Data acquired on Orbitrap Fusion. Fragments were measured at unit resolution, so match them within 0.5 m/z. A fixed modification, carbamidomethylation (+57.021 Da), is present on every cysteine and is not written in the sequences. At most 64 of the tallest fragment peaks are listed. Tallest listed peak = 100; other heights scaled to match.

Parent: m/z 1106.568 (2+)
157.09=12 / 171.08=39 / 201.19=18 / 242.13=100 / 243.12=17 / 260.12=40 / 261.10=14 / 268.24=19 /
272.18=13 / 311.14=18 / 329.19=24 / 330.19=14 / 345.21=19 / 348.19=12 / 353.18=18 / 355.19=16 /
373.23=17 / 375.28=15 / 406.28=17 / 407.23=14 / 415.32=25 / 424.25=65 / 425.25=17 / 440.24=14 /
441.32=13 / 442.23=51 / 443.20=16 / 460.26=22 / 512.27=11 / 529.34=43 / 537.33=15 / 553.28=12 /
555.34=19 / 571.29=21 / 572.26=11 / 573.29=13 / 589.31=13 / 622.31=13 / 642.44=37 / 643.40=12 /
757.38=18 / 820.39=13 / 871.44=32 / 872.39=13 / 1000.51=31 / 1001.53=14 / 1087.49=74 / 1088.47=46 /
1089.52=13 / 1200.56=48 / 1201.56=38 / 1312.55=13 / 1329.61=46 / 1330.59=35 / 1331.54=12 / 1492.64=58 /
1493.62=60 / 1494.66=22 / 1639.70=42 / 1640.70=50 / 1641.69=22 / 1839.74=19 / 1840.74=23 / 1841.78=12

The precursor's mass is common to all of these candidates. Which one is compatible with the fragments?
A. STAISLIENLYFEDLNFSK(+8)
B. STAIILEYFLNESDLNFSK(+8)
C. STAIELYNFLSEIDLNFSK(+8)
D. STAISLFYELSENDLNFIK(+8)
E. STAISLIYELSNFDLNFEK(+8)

STAISLFYELSENDLNFIK(+8), choice D. b and y ion matches: 9 for A, 4 for B, 4 for C, 18 for D and 7 for E.

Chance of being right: 99%
Peaks accounted for: b2-H2O (171.08); b3-H2O (242.13); b3 (260.12); y2 (268.24); a4 (345.21); b4-H2O (355.19); b4 (373.23); y3 (415.32); b5-H2O (442.23); b5-H2O M+1 (443.20); b5 (460.26); y4-NH3 (512.27); y4 (529.34); b6-H2O (555.34); b6 (573.29); y5 (642.44); y5 M+1 (643.40); y6 (757.38); y13++ (820.39); y7 (871.44); y7 M+1 (872.39); y8 (1000.51); y8 M+1 (1001.53); y9 (1087.49); y9 M+1 (1088.47); y10 (1200.56); y10 M+1 (1201.56); y11-NH3 (1312.55); y11 (1329.61); y11 M+1 (1330.59); y12 (1492.64); y12 M+1 (1493.62); y13 (1639.70); y13 M+1 (1640.70)